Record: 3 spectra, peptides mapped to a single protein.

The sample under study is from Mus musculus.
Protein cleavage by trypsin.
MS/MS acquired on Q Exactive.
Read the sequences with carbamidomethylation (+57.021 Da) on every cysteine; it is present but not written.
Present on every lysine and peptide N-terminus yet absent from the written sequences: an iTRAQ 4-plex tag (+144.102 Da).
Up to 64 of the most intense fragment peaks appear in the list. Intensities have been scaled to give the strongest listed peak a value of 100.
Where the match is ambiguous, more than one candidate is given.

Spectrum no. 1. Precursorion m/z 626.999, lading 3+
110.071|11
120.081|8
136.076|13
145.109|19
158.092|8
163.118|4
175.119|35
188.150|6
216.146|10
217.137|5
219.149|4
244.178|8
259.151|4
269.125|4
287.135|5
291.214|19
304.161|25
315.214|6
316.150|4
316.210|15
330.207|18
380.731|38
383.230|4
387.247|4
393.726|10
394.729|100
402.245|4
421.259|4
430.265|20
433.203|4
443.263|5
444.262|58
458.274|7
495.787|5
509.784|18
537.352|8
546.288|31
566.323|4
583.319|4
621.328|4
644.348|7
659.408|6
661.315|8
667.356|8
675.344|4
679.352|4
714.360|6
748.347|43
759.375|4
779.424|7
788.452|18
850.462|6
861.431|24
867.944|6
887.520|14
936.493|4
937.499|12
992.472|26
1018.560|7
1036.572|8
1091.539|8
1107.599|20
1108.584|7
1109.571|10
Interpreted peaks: y1 at 175.119, y2 at 304.161, y3 at 433.203, y4 at 546.288, y5 at 661.315, y6 at 748.347, y7 at 861.431, y8 at 992.472, y9 at 1091.539, b1 at 259.151, b3 at 659.408, b3^2+ at 330.207, b4 at 788.452, b4^2+ at 394.729, b5 at 887.520, b5^2+ at 444.262, b6 at 1018.560, b6^2+ at 509.784, b7^2+ at 566.323, b9^2+ at 667.356, y1-NH3 at 158.092, y2-NH3 at 287.135, parent-NH3^3+ at 621.328, internal-ISD at 316.150, intact tag at 145.109
Leading candidate: NKQEVMISDLEER
Match probability: 99%
Lower-ranked matches: n/a

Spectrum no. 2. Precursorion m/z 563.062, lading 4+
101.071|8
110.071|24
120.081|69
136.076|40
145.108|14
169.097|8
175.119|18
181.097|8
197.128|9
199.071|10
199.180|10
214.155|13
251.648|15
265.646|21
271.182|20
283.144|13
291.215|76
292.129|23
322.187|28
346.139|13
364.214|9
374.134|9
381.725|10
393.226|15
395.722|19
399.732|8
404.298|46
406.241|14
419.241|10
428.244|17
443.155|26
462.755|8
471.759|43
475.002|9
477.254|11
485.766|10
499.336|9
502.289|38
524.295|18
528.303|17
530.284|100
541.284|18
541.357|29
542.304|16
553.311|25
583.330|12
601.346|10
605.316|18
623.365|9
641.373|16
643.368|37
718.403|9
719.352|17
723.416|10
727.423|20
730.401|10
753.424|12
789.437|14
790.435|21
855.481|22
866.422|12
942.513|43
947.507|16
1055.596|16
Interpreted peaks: y1 at 291.215, y2 at 404.298, y3 at 541.357, y3^2+ at 271.182, y5 at 727.423, y5^2+ at 364.214, y6^2+ at 399.732, y7 at 855.481, y7^2+ at 428.244, y8 at 942.513, y8^2+ at 471.759, y9 at 1055.596, y9^2+ at 528.303, y12^2+ at 730.401, b2 at 393.226, b3 at 530.284, b3^2+ at 265.646, b4 at 643.368, b4^2+ at 322.187, b5 at 790.435, b5^2+ at 395.722, b6^2+ at 477.254, b7^2+ at 541.284, y7-H2O^2+ at 419.241, y8-H2O^2+ at 462.755, a3 at 502.289, internal-YQ at 292.129, immonium Q at 101.071, immonium H at 110.071, immonium F at 120.081, immonium Y at 136.076, intact tag at 145.108
Leading candidate: TFHIFYQLLSGAGEHLK
Match probability: 99%
Lower-ranked matches: n/a

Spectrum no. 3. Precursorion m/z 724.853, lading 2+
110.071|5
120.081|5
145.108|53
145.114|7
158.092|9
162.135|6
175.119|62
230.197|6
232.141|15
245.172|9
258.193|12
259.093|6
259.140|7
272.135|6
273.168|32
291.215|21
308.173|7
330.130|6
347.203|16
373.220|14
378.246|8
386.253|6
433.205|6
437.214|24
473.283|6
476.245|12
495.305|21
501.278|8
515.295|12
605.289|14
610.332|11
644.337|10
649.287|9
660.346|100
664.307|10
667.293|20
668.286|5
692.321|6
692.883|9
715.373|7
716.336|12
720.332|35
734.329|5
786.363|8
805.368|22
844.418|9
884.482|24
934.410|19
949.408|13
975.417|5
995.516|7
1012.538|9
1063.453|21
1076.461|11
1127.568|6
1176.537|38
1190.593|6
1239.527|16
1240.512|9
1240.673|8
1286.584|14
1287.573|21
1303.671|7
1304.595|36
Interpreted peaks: y1 at 175.119, y3 at 347.203, y4 at 476.245, y5 at 605.289, y6 at 734.329, y7 at 805.368, y8 at 934.410, y9 at 1063.453, y10 at 1176.537, b1 at 273.168, b2 at 386.253, b3 at 515.295, b4 at 644.337, b5 at 715.373, b6 at 844.418, y1-NH3 at 158.092, y2-NH3 at 259.140, a1 at 245.172, parent-NH3^2+ at 716.336, internal-EEA at 330.130, intact tag at 145.108
Leading candidate: QLEEAEEEATR
Match probability: 99%
Lower-ranked matches: n/a

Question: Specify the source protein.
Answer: Myosin-10 (Myh10, Q61879).